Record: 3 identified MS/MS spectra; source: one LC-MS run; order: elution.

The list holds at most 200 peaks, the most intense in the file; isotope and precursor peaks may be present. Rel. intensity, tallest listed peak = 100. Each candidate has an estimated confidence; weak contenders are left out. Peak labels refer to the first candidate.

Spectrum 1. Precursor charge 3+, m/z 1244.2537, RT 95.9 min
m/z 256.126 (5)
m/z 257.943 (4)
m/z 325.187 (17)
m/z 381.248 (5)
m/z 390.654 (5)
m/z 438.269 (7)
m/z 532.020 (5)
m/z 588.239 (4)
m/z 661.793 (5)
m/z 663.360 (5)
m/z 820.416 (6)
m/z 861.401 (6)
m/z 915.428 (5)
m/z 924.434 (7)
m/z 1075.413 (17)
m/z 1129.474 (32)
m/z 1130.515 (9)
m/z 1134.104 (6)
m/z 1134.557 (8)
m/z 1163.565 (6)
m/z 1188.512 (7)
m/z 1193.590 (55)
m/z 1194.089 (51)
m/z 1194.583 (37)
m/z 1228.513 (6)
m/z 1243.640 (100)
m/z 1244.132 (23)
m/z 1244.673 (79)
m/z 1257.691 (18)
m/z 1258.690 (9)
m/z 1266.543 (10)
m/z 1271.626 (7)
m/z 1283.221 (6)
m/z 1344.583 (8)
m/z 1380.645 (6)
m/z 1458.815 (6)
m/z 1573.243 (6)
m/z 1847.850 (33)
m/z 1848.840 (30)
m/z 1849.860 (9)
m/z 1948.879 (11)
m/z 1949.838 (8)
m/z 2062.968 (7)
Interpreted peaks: 325.187 (int(VPQ)) | 438.269 (int(PQVI)) | 588.239 (b5) | 915.428 (y16-H2O²⁺) | 924.434 (y16²⁺) | 1075.413 (b9) | 1129.474 (y10) | 1188.512 (b10) | 1193.590 (y21²⁺) | 1194.089 (y21²⁺ iso1) | 1194.583 (y21²⁺ iso2) | 1228.513 (b11-NH3) | 1266.543 (y11) | 1271.626 (y23²⁺) | 1344.583 (b12) | 1847.850 (y16) | 1848.840 (y16 iso1) | 1948.879 (y17)
Shortlist:
1. EAMQQADDWLGVPQVITPEEIIHPDVDEHSVMT isolated at M+1 (high, 90%)
Bonds covered: 8 of 32
Protein: Filamin-B (FLNB, O75369)
Location: 200-232
Species: Homo sapiens

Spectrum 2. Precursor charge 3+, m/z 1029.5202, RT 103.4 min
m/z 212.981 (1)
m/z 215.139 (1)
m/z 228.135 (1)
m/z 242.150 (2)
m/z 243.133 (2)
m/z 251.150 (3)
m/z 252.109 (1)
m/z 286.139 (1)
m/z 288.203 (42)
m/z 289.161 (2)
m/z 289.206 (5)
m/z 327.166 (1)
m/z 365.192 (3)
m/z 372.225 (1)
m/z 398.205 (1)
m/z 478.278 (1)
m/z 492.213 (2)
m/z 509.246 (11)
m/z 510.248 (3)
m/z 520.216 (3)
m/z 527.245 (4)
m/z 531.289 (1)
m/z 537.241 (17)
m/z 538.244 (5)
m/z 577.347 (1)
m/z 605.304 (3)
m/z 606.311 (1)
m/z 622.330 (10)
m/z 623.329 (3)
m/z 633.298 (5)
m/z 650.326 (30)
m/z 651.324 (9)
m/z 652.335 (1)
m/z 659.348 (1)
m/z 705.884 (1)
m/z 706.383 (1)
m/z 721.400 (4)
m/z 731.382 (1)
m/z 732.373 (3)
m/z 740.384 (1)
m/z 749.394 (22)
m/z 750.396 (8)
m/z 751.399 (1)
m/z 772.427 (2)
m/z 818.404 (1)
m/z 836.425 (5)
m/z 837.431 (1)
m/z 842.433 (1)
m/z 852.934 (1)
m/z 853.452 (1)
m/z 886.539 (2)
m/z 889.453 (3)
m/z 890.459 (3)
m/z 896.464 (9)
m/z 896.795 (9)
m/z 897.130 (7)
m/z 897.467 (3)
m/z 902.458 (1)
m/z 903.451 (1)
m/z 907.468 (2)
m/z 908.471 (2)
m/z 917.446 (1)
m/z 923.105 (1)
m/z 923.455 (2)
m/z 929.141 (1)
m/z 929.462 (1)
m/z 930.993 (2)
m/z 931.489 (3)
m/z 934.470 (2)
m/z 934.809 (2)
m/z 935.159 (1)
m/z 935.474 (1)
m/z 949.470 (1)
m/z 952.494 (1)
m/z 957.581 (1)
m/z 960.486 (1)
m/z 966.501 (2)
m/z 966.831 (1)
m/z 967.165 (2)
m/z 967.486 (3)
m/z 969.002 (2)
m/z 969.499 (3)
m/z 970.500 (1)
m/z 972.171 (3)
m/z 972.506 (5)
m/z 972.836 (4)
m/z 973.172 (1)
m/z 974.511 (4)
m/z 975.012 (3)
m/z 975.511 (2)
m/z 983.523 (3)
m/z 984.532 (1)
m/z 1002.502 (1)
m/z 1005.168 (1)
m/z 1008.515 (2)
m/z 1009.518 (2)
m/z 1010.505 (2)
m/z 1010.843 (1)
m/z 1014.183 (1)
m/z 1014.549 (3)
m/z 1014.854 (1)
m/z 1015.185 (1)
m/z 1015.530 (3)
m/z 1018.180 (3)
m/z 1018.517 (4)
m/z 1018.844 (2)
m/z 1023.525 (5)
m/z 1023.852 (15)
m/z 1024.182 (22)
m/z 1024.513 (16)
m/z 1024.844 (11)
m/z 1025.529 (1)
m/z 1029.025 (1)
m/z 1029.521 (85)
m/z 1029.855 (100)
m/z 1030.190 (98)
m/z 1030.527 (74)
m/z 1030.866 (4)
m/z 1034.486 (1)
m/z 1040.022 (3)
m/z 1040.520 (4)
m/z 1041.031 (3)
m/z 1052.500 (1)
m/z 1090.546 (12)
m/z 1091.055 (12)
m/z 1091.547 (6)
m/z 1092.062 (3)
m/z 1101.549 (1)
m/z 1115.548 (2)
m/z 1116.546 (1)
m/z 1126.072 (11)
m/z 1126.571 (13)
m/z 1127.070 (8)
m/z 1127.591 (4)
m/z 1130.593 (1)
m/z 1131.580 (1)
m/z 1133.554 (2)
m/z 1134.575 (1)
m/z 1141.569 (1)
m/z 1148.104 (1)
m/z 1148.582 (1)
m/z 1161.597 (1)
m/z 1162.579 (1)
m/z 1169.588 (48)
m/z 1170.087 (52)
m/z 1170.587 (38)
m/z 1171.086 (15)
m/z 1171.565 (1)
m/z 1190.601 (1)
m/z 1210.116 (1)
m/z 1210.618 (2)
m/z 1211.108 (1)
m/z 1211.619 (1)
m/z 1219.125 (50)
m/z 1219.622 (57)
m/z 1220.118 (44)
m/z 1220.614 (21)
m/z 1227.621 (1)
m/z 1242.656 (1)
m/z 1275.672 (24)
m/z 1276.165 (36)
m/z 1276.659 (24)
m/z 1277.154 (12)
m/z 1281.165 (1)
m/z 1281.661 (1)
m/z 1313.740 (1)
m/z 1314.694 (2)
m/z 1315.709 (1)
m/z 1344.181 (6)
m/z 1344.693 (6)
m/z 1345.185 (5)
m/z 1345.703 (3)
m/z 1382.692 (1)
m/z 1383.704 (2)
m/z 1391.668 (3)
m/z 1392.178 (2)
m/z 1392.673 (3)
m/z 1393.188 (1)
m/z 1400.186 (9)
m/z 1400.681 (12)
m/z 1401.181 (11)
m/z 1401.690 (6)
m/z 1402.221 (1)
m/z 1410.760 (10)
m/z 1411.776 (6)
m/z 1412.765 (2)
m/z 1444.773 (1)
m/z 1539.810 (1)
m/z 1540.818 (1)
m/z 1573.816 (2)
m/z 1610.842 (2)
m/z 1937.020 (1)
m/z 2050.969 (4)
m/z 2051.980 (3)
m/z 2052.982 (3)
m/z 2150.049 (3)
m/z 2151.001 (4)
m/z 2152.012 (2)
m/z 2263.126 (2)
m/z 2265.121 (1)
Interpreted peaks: 228.135 (int(LN)) | 242.150 (int(QL)) | 251.150 (int(HL)) | 252.109 (int(NH)) | 286.139 (b3) | 288.203 (y2) | 289.206 (y2 iso1) | 365.192 (int(LNH)) | 478.278 (int(LNHL)) | 509.246 (a5) | 510.248 (a5 iso1) | 520.216 (b5-NH3) | 537.241 (b5) | 538.244 (b5 iso1) | 622.330 (a6) | 623.329 (a6 iso1) | 633.298 (b6-NH3) | 650.326 (b6) | 651.324 (b6 iso1) | 721.400 (a7) | 731.382 (b7-H2O) | 732.373 (b7-NH3) | 749.394 (b7) | 750.396 (b7 iso1) | 751.399 (b7 iso2) | 818.404 (b8-H2O) | 836.425 (b8) | 837.431 (b8 iso1) | 889.453 (b9-H2O) | 907.468 (b9) | 908.471 (b9 iso1) | 966.501 (y18²⁺) | 972.171 (y27³⁺) | 972.506 (y27³⁺ iso1) | 972.836 (y27³⁺ iso2) | 973.172 (y27³⁺ iso3) | 983.523 (y9) | 984.532 (y9 iso1) | 1008.515 (b10) | 1009.518 (b10 iso1) | 1023.525 (prec-H2O³⁺) | 1023.852 (prec-NH3³⁺) | 1024.182 (prec-NH3³⁺ iso1) | 1024.513 (prec-NH3³⁺ iso2) | 1024.844 (prec-NH3³⁺ iso3) | 1029.521 (prec³⁺) | 1029.855 (prec³⁺ iso1) | 1030.190 (prec³⁺ iso2) | 1030.527 (prec³⁺ iso3) | 1040.022 (y19²⁺) | 1040.520 (y19²⁺ iso1) | 1041.031 (y19²⁺ iso2) | 1090.546 (y20²⁺) | 1091.055 (y20²⁺ iso1) | 1091.547 (b11-CH4SO) | 1126.072 (y21²⁺) | 1126.571 (y21²⁺ iso1) | 1127.070 (y21²⁺ iso2) | 1130.593 (y10) | 1169.588 (y22²⁺) | 1170.087 (y22²⁺ iso1) | 1170.587 (y22²⁺ iso2) | 1171.086 (y22²⁺ iso3) | 1210.116 (y23-H2O²⁺) | 1210.618 (y23-NH3²⁺) | 1219.125 (y23²⁺) | 1219.622 (y23²⁺ iso1) | 1220.118 (y23²⁺ iso2) | 1220.614 (y23²⁺ iso3) | 1275.672 (y24²⁺) | 1276.165 (y24²⁺ iso1) | 1276.659 (y24²⁺ iso2) | 1277.154 (y24²⁺ iso3) | 1344.181 (y25²⁺) | 1344.693 (y25²⁺ iso1) | 1345.185 (y25²⁺ iso2) | 1391.668 (b27-NH3²⁺) | 1392.178 (b27-NH3²⁺ iso1) | 1392.673 (b27-NH3²⁺ iso2) | 1400.186 (b27²⁺) | 1400.681 (b27²⁺ iso1) | 1401.181 (b27²⁺ iso2) | 1401.690 (b27²⁺ iso3)
Shortlist:
1. GDLNHLVSATM(+15.99)SGVTTSLRFPGQLNADLR (high, 90%)
Bonds covered: 13 of 28

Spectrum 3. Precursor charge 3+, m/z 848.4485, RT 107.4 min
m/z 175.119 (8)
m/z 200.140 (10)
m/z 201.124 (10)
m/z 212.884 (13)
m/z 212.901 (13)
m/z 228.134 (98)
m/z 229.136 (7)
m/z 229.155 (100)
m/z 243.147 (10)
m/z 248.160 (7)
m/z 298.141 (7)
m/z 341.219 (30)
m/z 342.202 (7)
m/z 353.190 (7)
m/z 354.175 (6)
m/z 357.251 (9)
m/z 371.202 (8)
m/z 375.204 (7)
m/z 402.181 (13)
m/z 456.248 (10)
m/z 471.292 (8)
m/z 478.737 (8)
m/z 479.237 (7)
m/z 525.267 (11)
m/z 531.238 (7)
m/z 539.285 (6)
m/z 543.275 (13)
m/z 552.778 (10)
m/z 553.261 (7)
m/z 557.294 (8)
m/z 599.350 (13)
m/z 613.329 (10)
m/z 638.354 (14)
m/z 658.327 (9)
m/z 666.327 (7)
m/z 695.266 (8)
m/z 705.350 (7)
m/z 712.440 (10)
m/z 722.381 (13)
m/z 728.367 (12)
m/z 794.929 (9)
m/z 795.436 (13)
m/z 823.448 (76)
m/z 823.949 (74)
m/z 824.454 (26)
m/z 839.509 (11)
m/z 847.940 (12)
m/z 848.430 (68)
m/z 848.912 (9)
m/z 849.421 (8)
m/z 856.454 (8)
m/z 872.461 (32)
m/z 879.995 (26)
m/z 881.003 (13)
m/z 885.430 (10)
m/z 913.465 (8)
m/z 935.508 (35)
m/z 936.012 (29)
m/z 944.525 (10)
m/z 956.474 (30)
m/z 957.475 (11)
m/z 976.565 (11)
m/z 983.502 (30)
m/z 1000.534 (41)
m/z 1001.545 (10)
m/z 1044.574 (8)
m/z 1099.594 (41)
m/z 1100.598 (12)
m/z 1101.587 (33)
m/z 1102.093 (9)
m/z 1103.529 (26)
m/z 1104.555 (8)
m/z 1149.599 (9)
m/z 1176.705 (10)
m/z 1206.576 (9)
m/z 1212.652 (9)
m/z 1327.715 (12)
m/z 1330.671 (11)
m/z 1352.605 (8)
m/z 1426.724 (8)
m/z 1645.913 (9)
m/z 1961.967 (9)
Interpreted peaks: 201.124 (a2) | 229.155 (y2) | 341.219 (int(LNL)) | 357.251 (y3) | 371.202 (int(QNK)) | 375.204 (int(FLN)) | 402.181 (int(QC(+57.02)I)) | 471.292 (y4) | 478.737 (b9²⁺) | 479.237 (b9²⁺ iso1) | 543.275 (b10-H2O²⁺) | 599.350 (y5) | 712.440 (y6) | 722.381 (b13²⁺) | 872.461 (y7) | 885.430 (b8) | 956.474 (b9) | 957.475 (b9 iso1) | 983.502 (y8-NH3) | 1000.534 (y8) | 1001.545 (y8 iso1) | 1099.594 (y9) | 1100.598 (y9 iso1) | 1103.529 (b10) | 1330.671 (b12) | 1426.724 (b13-NH3)
Shortlist:
1. EVKGDLENAFLNLVQC(+57.02)IQNKPL isolated at M+1 (high, 90%)
Bonds covered: 12 of 21
Protein: Annexin A2 (ANXA2, P07355)
Location: 247-268
Species: Homo sapiens

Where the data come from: Origin (species): Homo sapiens. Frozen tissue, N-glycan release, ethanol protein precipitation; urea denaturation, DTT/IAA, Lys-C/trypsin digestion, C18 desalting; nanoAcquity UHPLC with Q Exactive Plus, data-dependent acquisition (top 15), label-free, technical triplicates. Sample conditions: material: lung tissue; clinical group: lung adenocarcinoma tumor; method: nanoLC-MS/MS, Q Exactive Plus, data-dependent, label-free. Fragmentation | HCD.